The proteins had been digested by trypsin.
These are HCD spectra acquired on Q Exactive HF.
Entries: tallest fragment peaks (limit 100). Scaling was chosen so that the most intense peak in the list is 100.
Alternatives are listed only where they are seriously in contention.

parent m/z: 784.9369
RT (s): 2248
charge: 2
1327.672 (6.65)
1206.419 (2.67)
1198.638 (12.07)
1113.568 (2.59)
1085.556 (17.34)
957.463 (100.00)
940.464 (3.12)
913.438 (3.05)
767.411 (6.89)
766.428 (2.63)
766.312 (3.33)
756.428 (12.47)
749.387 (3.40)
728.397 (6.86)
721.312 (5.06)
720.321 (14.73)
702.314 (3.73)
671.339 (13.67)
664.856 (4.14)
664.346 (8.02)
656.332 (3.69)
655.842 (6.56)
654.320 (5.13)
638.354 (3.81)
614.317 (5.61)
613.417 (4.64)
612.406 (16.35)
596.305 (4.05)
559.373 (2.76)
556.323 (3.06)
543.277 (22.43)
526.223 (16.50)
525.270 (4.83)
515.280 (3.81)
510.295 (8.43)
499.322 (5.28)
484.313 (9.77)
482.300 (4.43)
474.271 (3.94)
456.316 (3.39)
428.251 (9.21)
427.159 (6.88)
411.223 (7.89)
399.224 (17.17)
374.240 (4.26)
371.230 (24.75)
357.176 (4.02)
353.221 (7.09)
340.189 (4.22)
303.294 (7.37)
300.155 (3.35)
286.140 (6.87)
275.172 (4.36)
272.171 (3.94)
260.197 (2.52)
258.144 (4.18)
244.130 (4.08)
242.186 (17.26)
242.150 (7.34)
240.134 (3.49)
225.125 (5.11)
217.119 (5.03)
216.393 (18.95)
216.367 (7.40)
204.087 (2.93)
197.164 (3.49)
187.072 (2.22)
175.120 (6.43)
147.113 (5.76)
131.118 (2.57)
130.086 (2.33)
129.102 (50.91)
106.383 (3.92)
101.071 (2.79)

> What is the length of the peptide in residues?
It has 13 residues.

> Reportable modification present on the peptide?
None to report.

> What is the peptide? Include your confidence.
IKELKPEQETTPR (prob. 99%)

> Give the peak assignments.
957.46 (y8); 371.23 (b3); 543.28 (y9^2); 1085.56 (y9); 242.19 (b2); 612.41 (b5); 1198.64 (y10); 484.31 (b4); 664.35 (y11^2); 353.22 (b3-H2O); 728.40 (y12^2); 1327.67 (y11); 655.84 (y11-NH3^2); 175.12 (y1); 499.32 (KELK internal); 258.14 (KE internal); 357.18 (y6-H2O^2); 272.17 (y2); 474.27 (y4); 240.13 (KE-H2O internal); 456.32 (a4); 300.16 (TTP internal); 101.07 (Imm-Q)